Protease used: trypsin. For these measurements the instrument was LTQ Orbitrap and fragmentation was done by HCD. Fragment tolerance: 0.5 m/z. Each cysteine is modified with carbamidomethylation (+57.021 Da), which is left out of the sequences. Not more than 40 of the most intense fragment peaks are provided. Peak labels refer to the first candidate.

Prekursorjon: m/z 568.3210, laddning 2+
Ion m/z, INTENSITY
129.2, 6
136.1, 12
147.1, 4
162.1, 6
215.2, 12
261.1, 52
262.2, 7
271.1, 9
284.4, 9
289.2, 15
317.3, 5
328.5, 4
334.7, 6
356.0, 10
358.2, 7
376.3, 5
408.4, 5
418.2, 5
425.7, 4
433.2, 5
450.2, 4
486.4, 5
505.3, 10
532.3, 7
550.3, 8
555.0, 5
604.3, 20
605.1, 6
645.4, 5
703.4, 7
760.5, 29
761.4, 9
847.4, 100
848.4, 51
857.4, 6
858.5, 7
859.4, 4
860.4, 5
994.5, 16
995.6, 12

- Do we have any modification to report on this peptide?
  Yes, it has acetylation on the N-terminus.

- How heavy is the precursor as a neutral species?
  In daltons, 1134.627, from (m/z − 1.00728) × 2.

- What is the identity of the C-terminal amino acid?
  Lysine [K].

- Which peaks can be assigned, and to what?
  y1-H2O (129.2), y1 (147.1), a2 (261.1), b2-H2O (271.1), b2 (289.2), y3 (317.3), b3-H2O (358.2), b3 (376.3), y4 (418.2), b4 (433.2), y5 (505.3), b5 (532.3), y6 (604.3), y6 isotope (605.1), y7 (703.4), y8 (760.5), y8 isotope (761.4), y9 (847.4), y9 isotope (848.4), b9-H2O (858.5), b9-H2O isotope (859.4), y10 (994.5), y10 isotope (995.6)

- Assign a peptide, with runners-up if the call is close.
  {"[Acetyl]-VFSGVVSTGLK": 0.85}